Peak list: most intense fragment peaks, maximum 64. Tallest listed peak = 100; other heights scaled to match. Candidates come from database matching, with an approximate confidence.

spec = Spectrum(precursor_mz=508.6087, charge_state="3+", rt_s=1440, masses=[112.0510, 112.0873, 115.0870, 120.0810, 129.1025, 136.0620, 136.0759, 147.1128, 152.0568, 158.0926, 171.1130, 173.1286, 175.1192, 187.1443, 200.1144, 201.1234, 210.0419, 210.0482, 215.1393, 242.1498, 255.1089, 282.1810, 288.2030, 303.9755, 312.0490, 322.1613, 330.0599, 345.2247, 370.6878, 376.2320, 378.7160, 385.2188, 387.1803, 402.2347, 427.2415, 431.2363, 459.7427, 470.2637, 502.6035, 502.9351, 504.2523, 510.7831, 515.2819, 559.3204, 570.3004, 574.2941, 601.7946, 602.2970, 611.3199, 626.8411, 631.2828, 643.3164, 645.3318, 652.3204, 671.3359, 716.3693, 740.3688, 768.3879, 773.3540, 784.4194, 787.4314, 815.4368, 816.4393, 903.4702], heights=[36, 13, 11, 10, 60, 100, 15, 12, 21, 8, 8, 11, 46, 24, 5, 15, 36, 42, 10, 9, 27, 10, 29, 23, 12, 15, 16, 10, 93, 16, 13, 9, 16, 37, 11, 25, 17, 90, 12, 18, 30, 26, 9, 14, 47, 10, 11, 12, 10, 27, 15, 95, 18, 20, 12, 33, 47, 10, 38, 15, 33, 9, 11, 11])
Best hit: DRLPLRPGDSNQR (confident)
Chemical formula: C62H106N24O21
Calculated monoisotopic mass: 1522.7964 Da
Precursor mass error: +5.1 ppm
Intensity explained: 28%
Bonds covered: 7 of 12
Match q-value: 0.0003
Taxon: Mus musculus
Order taken from the database: P4-R6, P7-D9, S10-N11
Fragment assignments:
y12^3 470.2637
y10^2 570.3004
y1 175.1192
y7 773.3540
y4 504.2523
y11^2 626.8411
b2-NH3 255.1089
b9^2 510.7831
precursor-NH3^3 502.9351
b6^2 376.2320
y7^2 387.1803
immonium R-NH3 112.0873
precursor-H2O^3 502.6035
b11^2 611.3199
b3 385.2188
y1-NH3 158.0926

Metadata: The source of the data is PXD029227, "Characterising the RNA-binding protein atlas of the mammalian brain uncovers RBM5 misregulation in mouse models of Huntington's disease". Sample species: Mus musculus. Brain hemispheres were dissociated to single cells, UV254-cross-linked or not, lysed in GndHCl and LysC-digested. Lysates were pre-cleared with empty beads (some samples), pulled down with oligo(dT), RNase-treated and trypsin-digested. Peptides were desalted on SCX/C18 StageTips and run by nanoLC-MS/MS on a Q Exactive HF with HCD DDA top12. Sample details: material: brain hemisphere dissociated cells; genotype: wild type (R6/2 littermate); treatment: UV cross-linked (254 nm); extract: oligo(dT) pull-down of RNA-bound peptides; method: Q Exactive HF, C18 nanoLC, DDA. Digest: trypsin. Frag. method: HCD.